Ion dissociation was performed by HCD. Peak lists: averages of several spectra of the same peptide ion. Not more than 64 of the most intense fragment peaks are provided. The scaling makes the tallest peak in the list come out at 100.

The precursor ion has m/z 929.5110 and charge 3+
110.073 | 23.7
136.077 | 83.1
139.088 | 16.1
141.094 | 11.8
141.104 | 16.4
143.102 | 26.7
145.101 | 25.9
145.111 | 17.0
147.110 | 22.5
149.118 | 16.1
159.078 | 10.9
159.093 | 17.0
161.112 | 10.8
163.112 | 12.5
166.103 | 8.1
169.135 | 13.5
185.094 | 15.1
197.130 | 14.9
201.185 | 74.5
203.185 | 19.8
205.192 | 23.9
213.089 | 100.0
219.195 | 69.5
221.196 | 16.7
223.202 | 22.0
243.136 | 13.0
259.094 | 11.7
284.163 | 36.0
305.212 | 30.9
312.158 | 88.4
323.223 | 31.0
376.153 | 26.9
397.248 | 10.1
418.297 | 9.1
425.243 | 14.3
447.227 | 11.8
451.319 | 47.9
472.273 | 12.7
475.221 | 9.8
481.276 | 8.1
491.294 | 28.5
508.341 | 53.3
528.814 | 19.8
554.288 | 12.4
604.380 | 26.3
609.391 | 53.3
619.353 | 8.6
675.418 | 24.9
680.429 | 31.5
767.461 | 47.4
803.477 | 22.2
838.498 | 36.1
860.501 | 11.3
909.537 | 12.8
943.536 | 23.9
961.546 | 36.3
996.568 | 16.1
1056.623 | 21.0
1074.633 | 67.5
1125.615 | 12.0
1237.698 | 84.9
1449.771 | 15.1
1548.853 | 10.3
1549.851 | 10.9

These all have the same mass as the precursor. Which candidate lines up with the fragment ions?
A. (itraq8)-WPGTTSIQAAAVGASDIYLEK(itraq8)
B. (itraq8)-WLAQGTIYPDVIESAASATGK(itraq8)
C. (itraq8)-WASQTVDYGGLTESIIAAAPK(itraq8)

B. Number of matched b and y ions: 2 for A, 20 for B and 2 for C.

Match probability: 99%
Peak assignments: 451.319 y1 | 508.341 y2 | 609.391 y3 | 680.429 y4 | 767.461 y5 | 838.498 y6 | 909.537 y7 | 996.568 y8 | 1125.615 y9 | 1549.851 y13 | 491.294 b1 | 604.380 b2 | 675.418 b3 | 803.477 b4 | 860.501 b5 | 961.546 b6 | 1074.633 b7 | 1237.698 b8 | 1449.771 b10 | 1548.853 b11 | 943.536 b6-H2O | 1056.623 b7-H2O | 159.078 internal GT | 185.094 internal PD-CO | 213.089 internal PD | 243.136 internal IE | 312.158 internal PDV | 376.153 internal YPD | 425.243 internal PDVI | 475.221 internal YPDV | 554.288 internal PDVIE | 136.077 imm. Y | 159.093 imm. W | 305.212 intact tag